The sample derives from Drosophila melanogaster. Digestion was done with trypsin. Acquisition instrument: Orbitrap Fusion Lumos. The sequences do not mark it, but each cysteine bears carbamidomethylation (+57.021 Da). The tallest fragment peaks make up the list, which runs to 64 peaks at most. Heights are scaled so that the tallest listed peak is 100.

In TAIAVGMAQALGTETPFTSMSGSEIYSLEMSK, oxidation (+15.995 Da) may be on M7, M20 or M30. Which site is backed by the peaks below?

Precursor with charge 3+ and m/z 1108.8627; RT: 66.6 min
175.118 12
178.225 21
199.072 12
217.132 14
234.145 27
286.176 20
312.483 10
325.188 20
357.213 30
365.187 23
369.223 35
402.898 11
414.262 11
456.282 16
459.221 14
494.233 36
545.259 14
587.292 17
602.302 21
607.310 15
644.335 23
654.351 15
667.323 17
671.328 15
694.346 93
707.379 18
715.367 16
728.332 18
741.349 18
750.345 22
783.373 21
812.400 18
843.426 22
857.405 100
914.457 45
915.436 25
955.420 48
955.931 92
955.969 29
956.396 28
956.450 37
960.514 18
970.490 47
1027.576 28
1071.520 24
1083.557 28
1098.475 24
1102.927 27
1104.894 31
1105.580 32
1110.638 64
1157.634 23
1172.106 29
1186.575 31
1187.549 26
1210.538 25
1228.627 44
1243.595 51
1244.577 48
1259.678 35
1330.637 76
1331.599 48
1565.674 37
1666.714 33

It is on M20, making the peptide TAIAVGMAQALGTETPFTSM[Oxidation]SGSEIYSLEMSK. y6 at 694.346, y7 at 857.405 and y12 at 1330.637 can be explained by M20 but not by M30. A fit to b7 at 644.335, y17^2 at 955.420 and b11 at 1027.576 is obtained with M20 and not with M7.

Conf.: near certain, 99%
Marked peaks: y2 at 234.145; y3 at 365.187; y4 at 494.233; y5 at 607.310; y6 at 694.346; y7 at 857.405; y8 at 970.490; y10 at 1186.575; y11 at 1243.595; y12 at 1330.637; y17^2 at 955.420; b3 at 286.176; b4 at 357.213; b5 at 456.282; b7 at 644.335; b8 at 715.367; b9 at 843.426; b11 at 1027.576